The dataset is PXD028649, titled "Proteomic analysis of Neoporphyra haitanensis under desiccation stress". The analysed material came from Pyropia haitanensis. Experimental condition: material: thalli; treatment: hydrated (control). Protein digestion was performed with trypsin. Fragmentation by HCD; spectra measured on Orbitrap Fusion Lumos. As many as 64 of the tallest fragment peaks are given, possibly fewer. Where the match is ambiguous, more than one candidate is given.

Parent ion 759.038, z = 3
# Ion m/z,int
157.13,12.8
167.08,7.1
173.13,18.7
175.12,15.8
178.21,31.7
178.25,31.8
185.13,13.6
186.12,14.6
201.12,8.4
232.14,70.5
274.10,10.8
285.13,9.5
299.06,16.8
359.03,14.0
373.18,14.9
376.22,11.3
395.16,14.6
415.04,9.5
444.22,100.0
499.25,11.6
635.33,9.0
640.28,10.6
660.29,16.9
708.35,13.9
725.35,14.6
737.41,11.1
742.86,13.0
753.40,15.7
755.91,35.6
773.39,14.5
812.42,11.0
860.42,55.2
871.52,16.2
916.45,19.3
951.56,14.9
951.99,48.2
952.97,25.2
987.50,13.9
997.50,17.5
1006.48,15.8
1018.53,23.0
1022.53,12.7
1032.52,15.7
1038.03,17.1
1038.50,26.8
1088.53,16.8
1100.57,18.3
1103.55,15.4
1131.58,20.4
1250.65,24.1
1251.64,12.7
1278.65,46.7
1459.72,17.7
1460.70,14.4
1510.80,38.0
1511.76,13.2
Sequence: VTGDPTAALPSVFHSLTDPDGR and a sodium ion in place of a proton (+21.982 Da), position not fixed by the fragments
Est. probability: 90%
Measured neutral mass: 2274.092 Da
Ions assigned: a2 (173.13); y1 (175.12); b2 (201.12); y2 (232.14); b4 (395.16); y4 (444.22); y9++ (499.25); y6 (660.29); b14++ (708.35); b15-H2O++ (742.86); y7 (773.39); y8 (860.42); b18++ (916.45); b11 (1032.52); y21++ (1088.53); b12 (1131.58); a13 (1250.65); b13 (1278.65)